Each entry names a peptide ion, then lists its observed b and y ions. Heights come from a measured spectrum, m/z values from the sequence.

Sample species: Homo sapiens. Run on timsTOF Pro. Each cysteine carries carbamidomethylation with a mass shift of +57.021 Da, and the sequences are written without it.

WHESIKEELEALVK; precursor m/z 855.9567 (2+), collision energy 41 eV
246.181,396 (y2);324.146,662 (b2);359.265,475 (y3);430.302,690 (y4);453.188,935 (b3);
540.220,554 (b4);559.345,345 (y5);653.304,1000 (b5);672.429,367 (y6);781.399,108 (b6);
801.472,158 (y7);910.442,439 (b7);930.514,173 (y8);1039.484,72 (b8);1058.609,662 (y9);
1152.568,79 (b9);1171.693,173 (y10);1258.725,173 (y11);1352.648,604 (b11);1387.768,266 (y12);
1465.732,194 (b12)

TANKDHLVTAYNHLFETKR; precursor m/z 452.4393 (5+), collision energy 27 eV
303.214,373 (y2);334.162,272 (b6++);390.704,408 (b7++);397.232,367 (y6++);404.262,272 (y3);
415.230,136 (b4);440.238,237 (b8++);465.761,781 (y7++);490.762,355 (b9++);522.783,331 (y8++);
526.280,243 (b10++);530.257,349 (b5);533.304,414 (y4);639.833,414 (y10++);667.316,414 (b6);
680.373,1000 (y5);690.357,751 (y11++);780.400,314 (b7);793.457,183 (y6);863.439,154 (b15++);
879.468,136 (b8);930.516,308 (y7);1043.545,136 (y17++);1044.558,225 (y8);1207.622,130 (y9);
1278.659,373 (y10)

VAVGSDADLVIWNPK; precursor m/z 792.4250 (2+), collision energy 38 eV
244.166,516 (y2);270.181,434 (b3);327.203,191 (b4);358.208,730 (y3);414.235,184 (b5);
529.262,316 (b6);544.288,277 (y4);600.299,199 (b7);657.372,590 (y5);715.326,152 (b8);
756.440,1000 (y6);828.410,242 (b9);869.524,168 (y7);927.478,43 (b10);984.551,152 (y8);
1040.562,242 (b11);1055.588,227 (y9);1170.615,137 (y10);1257.647,242 (y11);1314.669,344 (y12);
1413.737,125 (y13)

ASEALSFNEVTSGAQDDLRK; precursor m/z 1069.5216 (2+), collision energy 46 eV
288.119,722 (b3);303.214,361 (y2);359.156,597 (b4);472.240,319 (b5);531.325,750 (y4);
646.352,153 (y5);706.341,764 (b7);774.410,861 (y6);845.448,167 (y7);902.469,1000 (y8);
949.426,139 (b9);989.501,625 (y9);1048.495,514 (b10);1090.549,847 (y10);1318.660,722 (y12);
1666.803,153 (y15)

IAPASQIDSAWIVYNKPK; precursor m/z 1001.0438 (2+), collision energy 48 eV
244.166,574 (y2);282.181,594 (b3);353.218,842 (b4);372.261,376 (y3);486.303,555 (y4);
568.309,1000 (b6);649.367,346 (y5);681.393,198 (b7);748.435,871 (y6);796.420,723 (b8);
861.519,99 (y7);883.452,99 (b9);954.489,297 (b10);1047.599,119 (y8);1118.636,386 (y9);
1205.668,208 (y10);1320.695,317 (y11)